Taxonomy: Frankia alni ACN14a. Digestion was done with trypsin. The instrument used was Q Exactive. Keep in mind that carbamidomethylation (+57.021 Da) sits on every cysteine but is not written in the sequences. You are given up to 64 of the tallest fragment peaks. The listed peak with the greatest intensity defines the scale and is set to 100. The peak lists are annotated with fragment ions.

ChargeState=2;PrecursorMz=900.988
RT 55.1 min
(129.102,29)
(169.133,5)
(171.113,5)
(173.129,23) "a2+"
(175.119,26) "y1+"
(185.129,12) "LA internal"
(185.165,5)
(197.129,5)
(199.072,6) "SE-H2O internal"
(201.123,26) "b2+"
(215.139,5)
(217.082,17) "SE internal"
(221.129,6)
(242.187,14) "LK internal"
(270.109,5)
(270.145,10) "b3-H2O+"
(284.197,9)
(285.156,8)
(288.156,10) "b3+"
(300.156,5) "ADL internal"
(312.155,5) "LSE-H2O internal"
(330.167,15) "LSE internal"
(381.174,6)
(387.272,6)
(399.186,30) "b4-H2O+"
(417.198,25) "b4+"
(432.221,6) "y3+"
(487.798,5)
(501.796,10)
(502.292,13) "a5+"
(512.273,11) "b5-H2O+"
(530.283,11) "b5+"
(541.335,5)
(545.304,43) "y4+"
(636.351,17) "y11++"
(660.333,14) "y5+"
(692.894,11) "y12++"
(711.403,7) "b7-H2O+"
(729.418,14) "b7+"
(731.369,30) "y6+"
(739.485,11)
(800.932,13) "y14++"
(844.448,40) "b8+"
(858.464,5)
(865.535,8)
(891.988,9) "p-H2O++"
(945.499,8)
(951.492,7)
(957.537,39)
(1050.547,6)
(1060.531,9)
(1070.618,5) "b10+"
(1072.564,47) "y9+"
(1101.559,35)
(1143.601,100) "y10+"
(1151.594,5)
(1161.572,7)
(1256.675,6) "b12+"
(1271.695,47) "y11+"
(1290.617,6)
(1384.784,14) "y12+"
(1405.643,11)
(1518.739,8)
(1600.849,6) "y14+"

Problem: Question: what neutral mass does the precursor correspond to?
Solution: The value is 1799.961 Da, the product of (m/z − 1.00728) and 2.

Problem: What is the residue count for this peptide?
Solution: 16 amino acid residues.

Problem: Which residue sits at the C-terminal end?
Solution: Arginine (R).

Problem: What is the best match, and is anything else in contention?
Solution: SLSELKADLLADLQER (very strong, 99%)

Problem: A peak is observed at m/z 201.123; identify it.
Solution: Peak m/z 201.123 -> b2+: the first 2 residues (SL), charge 1+.

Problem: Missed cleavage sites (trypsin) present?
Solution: 1 found, after K6.